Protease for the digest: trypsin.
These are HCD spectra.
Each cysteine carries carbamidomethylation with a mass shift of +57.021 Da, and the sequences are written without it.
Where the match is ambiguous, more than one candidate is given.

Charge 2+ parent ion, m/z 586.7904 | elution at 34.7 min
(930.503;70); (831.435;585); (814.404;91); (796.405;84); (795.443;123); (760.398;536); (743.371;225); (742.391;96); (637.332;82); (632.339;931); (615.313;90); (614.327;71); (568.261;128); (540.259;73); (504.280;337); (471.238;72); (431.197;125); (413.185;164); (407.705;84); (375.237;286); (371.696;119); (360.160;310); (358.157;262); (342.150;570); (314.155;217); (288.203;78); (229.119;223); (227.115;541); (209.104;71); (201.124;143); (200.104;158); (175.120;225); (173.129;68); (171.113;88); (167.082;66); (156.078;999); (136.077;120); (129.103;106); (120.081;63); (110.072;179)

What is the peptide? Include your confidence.
(-17.03)-QMVAQQESIR
Conf.: almost certain

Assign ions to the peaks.
632.339,y5
831.435,y7
342.150,b3
760.398,y6
504.280,y4
375.237,y3
743.371,y6-NH3
175.120,y1
314.155,a3
413.185,b4
200.104,internal AQ
201.124,internal SI
371.696,y6-H2O++
742.391,y6-H2O
814.404,y7-NH3
615.313,y5-NH3
171.113,internal VA
407.705,y7-NH3++
288.203,y2
614.327,y5-H2O
930.503,y8
173.129,internal SI-CO

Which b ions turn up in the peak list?
b3 and b4.

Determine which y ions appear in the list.
y1, y2, y3, y4, y5, y6, y7 and y8.

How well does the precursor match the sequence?
From the calculated m/z, 586.7901, an error of +0.6 ppm follows.

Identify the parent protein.
Interferon-inducible protein AIM2 (AIM2, O14862), residues 137 to 146.